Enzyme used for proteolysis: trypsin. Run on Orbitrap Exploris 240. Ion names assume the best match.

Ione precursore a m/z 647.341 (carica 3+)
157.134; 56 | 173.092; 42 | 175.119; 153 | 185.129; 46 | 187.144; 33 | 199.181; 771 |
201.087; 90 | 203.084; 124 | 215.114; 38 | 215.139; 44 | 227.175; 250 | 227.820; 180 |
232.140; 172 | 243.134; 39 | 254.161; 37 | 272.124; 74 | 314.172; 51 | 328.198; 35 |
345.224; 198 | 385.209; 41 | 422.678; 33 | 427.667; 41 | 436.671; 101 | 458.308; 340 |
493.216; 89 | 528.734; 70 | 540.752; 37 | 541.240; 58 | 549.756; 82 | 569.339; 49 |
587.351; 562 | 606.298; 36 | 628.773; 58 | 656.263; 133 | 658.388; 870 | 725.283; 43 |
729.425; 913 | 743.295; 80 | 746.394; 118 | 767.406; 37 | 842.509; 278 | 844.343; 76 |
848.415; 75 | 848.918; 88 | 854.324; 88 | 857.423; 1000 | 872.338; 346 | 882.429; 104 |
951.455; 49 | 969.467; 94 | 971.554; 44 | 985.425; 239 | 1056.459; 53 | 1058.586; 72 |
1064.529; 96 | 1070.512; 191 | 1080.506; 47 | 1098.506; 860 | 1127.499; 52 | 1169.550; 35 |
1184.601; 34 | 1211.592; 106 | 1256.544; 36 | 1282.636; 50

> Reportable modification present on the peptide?
No, none to report.

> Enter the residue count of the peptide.
Residue count: 18.

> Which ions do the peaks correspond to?
175.12	y1
232.14	y2
345.22	y3
458.31	y4
587.35	y5
658.39	y6
729.43	y7
842.51	y8
971.55	y9
1058.59	y10
857.42	y16²⁺
227.18	b2
767.41	b7
882.43	b8
969.47	b9
1098.51	b10
549.76	b10²⁺
1211.59	b11
606.30	b11²⁺
1282.64	b12
215.11	y2-NH3
328.20	y3-NH3
569.34	y5-H2O
848.42	y16-H2O²⁺
848.92	y16-NH3²⁺
951.46	b9-H2O
540.75	b10-H2O²⁺
541.24	b10-NH3²⁺
199.18	a2
1070.51	a10
157.13	internal LA-CO
173.09	internal AE-CO
185.13	internal LA
201.09	internal AE
215.14	internal EL-CO
243.13	internal EL
254.16	internal PR
272.12	internal AAE
314.17	internal ELA
385.21	internal ELAA
656.26	internal PRDGDD

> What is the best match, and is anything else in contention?
IIPRDGDDSELAAELIGR [99%]

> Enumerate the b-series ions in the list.
b2, b7, b8, b9, b10, b11 and b12.

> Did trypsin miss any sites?
1, located after R4.

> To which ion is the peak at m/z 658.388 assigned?
The peak at m/z 658.388 is y6: the last 6 residues (AELIGR), charge 1+.